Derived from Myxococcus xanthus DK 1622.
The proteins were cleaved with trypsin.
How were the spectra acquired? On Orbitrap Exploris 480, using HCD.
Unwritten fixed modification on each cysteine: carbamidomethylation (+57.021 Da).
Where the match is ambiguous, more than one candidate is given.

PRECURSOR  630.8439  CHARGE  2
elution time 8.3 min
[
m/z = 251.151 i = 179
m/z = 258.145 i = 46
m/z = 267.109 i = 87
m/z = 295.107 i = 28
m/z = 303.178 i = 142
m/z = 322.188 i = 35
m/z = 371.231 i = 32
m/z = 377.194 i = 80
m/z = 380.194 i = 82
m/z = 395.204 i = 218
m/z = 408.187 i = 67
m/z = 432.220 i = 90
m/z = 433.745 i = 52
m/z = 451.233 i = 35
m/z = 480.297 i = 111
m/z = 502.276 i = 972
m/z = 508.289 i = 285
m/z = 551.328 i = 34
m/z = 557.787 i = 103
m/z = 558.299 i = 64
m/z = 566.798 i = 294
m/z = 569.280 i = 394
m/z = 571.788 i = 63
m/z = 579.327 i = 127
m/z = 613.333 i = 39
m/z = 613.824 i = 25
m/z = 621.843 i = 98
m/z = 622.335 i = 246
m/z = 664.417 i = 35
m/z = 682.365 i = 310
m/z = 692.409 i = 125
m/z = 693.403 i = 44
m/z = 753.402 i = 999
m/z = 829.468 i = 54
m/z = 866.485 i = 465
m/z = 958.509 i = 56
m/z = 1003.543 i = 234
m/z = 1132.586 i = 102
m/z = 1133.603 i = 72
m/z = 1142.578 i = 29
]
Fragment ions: 303.178 y3 +AGR | 432.220 y4 +E | 569.280 y5 +H | 682.365 y6 +I | 753.402 y7 +A | 866.485 y8 +I | 433.745 y8(2+) | 1003.543 y9 +H | 502.276 y9(2+) | 1132.586 y10 +E | 566.798 y10(2+) | 258.145 b2 +KE | 395.204 b3 +H | 508.289 b4 +I | 579.327 b5 +A | 692.409 b6 +I | 829.468 b7 +H | 958.509 b8 +E | 557.787 y10-H2O(2+) | 377.194 b3-H2O | 480.297 a4 | 551.328 a5 | 664.417 a6 | 621.843 precursor-H2O(2+) | 622.335 precursor-NH3(2+) | 251.151 internal-HI | 267.109 internal-EH | 322.188 internal-HIA | 380.194 internal-EHI | 451.233 internal-EHIA
Call: KEHIAIHEAGR [99%]
Modifications: none
Elemental formula: C54H89N19O16
Calculated mass: 1259.6735 Da
Error: -0.2 ppm
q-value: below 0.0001
Order taken from the database: A9-R11